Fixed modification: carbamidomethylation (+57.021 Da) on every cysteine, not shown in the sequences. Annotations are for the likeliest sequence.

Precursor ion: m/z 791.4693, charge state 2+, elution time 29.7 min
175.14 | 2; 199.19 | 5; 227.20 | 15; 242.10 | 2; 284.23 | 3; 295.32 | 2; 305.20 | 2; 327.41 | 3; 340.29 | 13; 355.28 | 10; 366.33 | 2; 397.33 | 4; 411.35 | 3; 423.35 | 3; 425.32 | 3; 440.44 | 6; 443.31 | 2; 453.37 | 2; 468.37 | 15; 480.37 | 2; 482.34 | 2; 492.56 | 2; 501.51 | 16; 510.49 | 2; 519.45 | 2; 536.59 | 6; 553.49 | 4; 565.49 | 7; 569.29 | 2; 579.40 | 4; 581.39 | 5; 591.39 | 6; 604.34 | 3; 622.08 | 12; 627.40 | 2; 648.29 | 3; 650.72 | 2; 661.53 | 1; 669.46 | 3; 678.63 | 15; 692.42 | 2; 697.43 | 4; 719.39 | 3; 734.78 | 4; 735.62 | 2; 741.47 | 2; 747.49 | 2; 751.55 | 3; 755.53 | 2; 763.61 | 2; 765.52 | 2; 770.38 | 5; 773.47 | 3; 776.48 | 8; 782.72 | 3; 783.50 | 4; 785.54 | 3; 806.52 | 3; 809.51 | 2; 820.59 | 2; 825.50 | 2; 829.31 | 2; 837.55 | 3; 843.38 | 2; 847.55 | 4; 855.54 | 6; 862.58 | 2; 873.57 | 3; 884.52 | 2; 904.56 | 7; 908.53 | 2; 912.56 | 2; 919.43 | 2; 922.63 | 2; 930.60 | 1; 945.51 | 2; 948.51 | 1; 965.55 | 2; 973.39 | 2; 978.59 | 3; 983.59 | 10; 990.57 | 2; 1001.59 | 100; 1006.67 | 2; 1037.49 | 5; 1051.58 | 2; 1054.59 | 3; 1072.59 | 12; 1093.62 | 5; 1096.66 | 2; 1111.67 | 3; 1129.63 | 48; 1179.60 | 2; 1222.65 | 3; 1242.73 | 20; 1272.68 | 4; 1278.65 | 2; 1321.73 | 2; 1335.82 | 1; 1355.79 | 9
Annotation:
* 591.39 = y6
* 719.39 = y7 +K
* 776.48 = y8 +G
* 847.55 = y9 +A
* 904.56 = y10 +G
* 1001.59 = y11 +P
* 501.51 = y11^2
* 1072.59 = y12 +A
* 1129.63 = y13 +G
* 565.49 = y13^2
* 1242.73 = y14 +L
* 622.08 = y14^2
* 1355.79 = y15 +L
* 227.20 = b2 +IL
* 340.29 = b3 +L
* 510.49 = b5 +LG
* 581.39 = b6 +A
* 806.52 = b9 +PGA
* 983.59 = y11-18
* 1054.59 = y12-18
* 1111.67 = y13-18
* 199.19 = a2
* 425.32 = a4
* 553.49 = a6
* 678.63 = b7 or y15^2
Possible identities: {"ILLLGAPGAGKGTQSAK": "70%", "ILILGAPGAGKGTQSAK": "25%"}
Observed mass: 1580.924 Da

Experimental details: Sample details: run type: fraction series; organism: Candidatus Nanohaloarchaeum antarcticus with Halorubrum lacusprofundi (enrichment co-culture); material: cells (whole cell protein extract); extract: SDS-PAGE gel slice, in-gel trypsin digest; fraction: gel slice below 52 kDa. Proteins were proteolysed with trypsin. These spectra were measured on Orbitrap Fusion Lumos. Expect fragment mass errors of up to 0.5 m/z.